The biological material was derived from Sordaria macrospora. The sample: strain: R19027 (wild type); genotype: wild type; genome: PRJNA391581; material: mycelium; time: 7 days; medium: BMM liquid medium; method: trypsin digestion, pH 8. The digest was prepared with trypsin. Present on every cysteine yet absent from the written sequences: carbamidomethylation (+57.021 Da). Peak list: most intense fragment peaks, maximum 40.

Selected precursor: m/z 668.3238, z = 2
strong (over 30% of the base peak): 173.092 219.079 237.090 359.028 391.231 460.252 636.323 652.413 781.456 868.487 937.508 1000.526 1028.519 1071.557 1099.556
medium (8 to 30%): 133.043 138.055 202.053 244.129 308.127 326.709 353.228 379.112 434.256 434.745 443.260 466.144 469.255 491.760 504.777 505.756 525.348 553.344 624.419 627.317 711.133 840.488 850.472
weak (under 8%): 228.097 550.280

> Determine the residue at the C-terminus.
Alanine (A).

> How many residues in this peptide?
12 residues in total.

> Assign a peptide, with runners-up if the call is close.
* RPVSIVESCAM(+15.99)A (0.99)

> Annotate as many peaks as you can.
imm(C(cam)) (133.043), y2-CH4SO (173.092), y2-H2O (219.079), y2 (237.090), y3-CH4SO (244.129), y3 (308.127), b6(2+) (326.709), b3 (353.228), int CAM(+15.99) (379.112), b7(2+) (391.231), b8(2+) (434.745), int SCAM(+15.99) (466.144), b9-H2O(2+) (505.756), a5 (525.348), b10(2+) (550.280), b5 (553.344), a6 (624.419), p-CH4SO(2+) (636.323), b6 (652.413), b7 (781.456), a8 (840.488), b8-H2O (850.472), b8 (868.487), a9 (1000.526), b9 (1028.519), a10 (1071.557), b10 (1099.556)

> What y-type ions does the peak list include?
y2 and y3.